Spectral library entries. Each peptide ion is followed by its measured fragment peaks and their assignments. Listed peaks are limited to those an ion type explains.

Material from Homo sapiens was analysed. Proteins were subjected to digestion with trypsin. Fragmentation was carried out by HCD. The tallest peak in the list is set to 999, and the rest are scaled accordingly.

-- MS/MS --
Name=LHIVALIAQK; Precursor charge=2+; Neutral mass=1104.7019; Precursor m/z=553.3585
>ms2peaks
84.045, 198 Q-NH3 immonium
84.082, 343 K-NH3 immonium
86.097, 999 L/I immonium
101.072, 109 Q immonium
110.072, 349 H immonium
129.103, 305 y1-H2O
130.087, 122 y1-NH3
147.113, 236 y1
223.156, 118 a2
251.151, 366 b2
258.145, 51 y2-NH3
284.198, 42 IVA internal
346.209, 81 y3
364.236, 104 b3
397.285, 39 IVAL internal
496.816, 65 y9(2+)
855.570, 67 y8
Est. probability: 99%

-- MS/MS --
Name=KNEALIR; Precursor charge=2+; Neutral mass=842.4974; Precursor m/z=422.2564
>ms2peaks
84.045, 34 E-H2O immonium
84.082, 217 K-NH3 immonium
86.097, 999 L/I immonium
102.056, 29 E immonium
112.087, 20 R-NH3 immonium
158.093, 17 y1-NH3
175.120, 111 y1
226.120, 14 b2-NH3
288.204, 14 y2
413.745, 25 p-NH3(2+)
472.330, 17 y4
601.372, 24 y5
715.410, 35 y6
Est. probability: 95%

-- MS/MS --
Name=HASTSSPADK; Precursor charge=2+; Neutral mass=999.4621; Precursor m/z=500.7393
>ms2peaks
70.066, 278 P immonium
84.082, 565 K-NH3 immonium
88.040, 51 D immonium
101.108, 57 K immonium
110.072, 999 H immonium
129.103, 761 y1-H2O
130.087, 354 y1-NH3
147.113, 938 y1
181.110, 316 a2
209.104, 807 b2
244.132, 44 y2-H2O
262.140, 203 y2
284.125, 123 PAD internal
296.135, 86 b3
334.654, 44 b7(2+)
430.233, 221 y4
491.735, 164 p-H2O(2+)
517.267, 59 y5
553.239, 87 b6-H2O
571.248, 55 b6
739.340, 54 b8
792.371, 274 y8
863.412, 182 y9
Est. probability: 99%

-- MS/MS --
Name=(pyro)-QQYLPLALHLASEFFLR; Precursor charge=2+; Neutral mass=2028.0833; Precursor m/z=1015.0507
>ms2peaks
175.119, 125 y1
183.150, 129 LP-CO internal
211.144, 112 LP internal
212.104, 24 a2
222.087, 19 b2-H2O
223.155, 20 LH-CO internal
240.099, 214 b2
251.152, 45 LH internal
282.182, 298 PLA internal
288.204, 29 y2
322.187, 36 ALH internal
375.167, 264 a3
395.267, 127 LPLA internal
403.162, 999 b3
435.274, 64 y3
488.251, 113 a4
516.246, 391 b4
532.326, 78 PLALH internal
560.302, 90 y9(2+)
582.341, 104 y4
613.299, 84 b5
616.851, 34 y10(2+)
645.410, 62 PLALHL internal
652.364, 60 y11(2+)
708.907, 20 y12(2+)
711.388, 32 y5
726.385, 79 b6
748.427, 21 y13-H2O(2+)
748.931, 21 y13-H2O(2+) M+1
757.432, 434 y13(2+)
797.424, 64 b7
798.417, 179 y6
813.975, 50 y14(2+)
814.479, 57 y14(2+) M+1
869.454, 393 y7
910.503, 19 b8
982.538, 344 y8
1006.547, 30 p-NH3(2+)
1019.565, 22 a9
1047.571, 85 b9
1119.598, 601 y9
1160.659, 44 b10
1232.683, 356 y10
1303.721, 270 y11
1416.805, 80 y12
1513.859, 791 y13
1626.930, 23 y14
Est. probability: 99%